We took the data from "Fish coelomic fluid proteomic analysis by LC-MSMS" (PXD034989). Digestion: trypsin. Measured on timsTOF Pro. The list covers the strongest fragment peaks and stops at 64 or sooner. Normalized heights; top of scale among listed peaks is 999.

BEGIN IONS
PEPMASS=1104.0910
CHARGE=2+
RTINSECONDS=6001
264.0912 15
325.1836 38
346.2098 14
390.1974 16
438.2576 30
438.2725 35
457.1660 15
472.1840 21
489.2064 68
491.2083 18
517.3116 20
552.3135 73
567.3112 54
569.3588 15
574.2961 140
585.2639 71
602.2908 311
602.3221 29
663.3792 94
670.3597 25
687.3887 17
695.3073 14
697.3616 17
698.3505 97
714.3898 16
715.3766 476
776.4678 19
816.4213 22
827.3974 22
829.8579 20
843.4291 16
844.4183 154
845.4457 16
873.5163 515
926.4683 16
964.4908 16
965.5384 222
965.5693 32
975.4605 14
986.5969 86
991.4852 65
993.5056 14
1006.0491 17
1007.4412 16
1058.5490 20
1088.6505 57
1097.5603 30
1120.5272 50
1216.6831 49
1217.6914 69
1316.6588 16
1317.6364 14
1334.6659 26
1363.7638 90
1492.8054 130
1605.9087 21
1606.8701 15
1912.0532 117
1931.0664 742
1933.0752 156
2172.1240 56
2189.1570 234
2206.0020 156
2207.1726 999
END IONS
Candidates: {"YNPNLIEFETLPIFELVR": "very strong, 99%"}
Formula: C105H159N23O29; Calculated monoisotopic mass: 2206.1674 Da; Precursor error: +0.0 ppm; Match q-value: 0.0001; Measured neutral mass: 2206.167 Da; Residues the ladder does not order: Y1-N2, P3-N4, F14-R18
Explained peaks: 325.18 (int PNL), 438.27 (int PNLI), 472.18 (b4-NH3), 489.21 (b4), 567.31 (int PNLIE), 574.30 (a5), 585.26 (b5-NH3), 602.29 (b5), 663.38 (y5), 697.36 (b6-H2O), 698.35 (b6-NH3), 715.38 (b6), 776.47 (y6), 816.42 (a7), 827.40 (b7-NH3), 844.42 (b7), 873.52 (y7), 965.54 (y16++), 986.60 (y8), 991.49 (b8), 1120.53 (b9), 1216.68 (y10), 1217.69 (y10 13C), 1316.66 (b11-H2O), 1317.64 (b11-NH3), 1334.67 (b11), 1363.76 (y11), 1492.81 (y12), 1605.91 (y13), 1912.05 (y16-H2O), 2207.17 (parent)